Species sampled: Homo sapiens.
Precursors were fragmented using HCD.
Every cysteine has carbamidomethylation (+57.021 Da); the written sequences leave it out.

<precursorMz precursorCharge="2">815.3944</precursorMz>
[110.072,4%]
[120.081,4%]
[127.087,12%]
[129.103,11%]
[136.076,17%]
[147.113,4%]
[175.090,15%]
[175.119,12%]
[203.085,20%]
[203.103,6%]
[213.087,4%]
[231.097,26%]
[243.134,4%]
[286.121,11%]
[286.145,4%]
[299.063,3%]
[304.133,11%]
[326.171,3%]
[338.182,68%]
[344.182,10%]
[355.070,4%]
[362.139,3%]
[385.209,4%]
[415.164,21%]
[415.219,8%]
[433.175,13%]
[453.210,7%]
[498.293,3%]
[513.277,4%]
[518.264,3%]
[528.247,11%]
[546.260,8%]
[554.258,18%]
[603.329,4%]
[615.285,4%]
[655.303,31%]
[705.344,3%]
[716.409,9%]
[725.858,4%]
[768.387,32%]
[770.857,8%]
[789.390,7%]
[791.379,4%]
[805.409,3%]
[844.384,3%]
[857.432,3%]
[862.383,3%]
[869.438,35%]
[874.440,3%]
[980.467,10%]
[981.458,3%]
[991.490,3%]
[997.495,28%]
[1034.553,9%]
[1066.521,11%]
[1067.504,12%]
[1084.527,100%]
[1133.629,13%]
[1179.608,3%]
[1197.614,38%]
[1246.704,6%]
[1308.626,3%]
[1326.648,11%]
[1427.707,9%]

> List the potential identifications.
AMTELSQTLTTDYR
Posterior probability: 0.99

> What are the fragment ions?
136.076: immonium Y, 175.090: a2, 175.119: y1, 203.085: b2, 203.103: int(TT), 213.087: int(TE-H2O), 231.097: int(TE), 243.134: int(EL), 286.121: b3-H2O, 304.133: b3, 326.171: int(TEL-H2O), 338.182: y2, 344.182: int(TEL), 362.139: int(MTE), 415.164: b4-H2O, 433.175: b4, 453.210: y3, 518.264: a5, 528.247: b5-H2O, 546.260: b5, 554.258: y4, 615.285: b6-H2O, 655.303: y5, 705.344: y12-H2O^2, 768.387: y6, 844.384: b8-H2O, 869.438: y7, 980.467: y8-NH3, 997.495: y8, 1066.521: y9-H2O, 1067.504: y9-NH3, 1084.527: y9, 1179.608: y10-H2O, 1197.614: y10, 1326.648: y11, 1427.707: y12